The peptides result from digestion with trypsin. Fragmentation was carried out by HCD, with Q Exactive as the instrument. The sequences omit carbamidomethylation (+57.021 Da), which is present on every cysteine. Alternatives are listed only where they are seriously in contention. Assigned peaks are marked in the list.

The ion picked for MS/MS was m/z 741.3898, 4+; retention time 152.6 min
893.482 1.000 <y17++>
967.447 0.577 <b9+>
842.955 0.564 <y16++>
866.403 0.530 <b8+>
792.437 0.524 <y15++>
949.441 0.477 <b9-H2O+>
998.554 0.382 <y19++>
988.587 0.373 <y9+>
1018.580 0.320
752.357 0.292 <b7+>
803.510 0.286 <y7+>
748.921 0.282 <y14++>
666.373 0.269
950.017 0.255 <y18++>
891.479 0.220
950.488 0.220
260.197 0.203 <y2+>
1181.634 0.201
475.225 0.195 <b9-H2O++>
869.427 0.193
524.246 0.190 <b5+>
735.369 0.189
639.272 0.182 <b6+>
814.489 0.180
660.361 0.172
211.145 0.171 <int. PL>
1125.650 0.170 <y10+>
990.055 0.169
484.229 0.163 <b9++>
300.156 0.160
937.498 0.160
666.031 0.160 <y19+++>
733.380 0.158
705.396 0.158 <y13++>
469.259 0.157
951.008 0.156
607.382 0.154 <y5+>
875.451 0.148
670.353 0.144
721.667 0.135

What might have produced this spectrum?
VDAHTDINTPLTTSSGNLHGQPVSFLLK
Probability: 99%

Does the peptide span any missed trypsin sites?
Zero missed sites.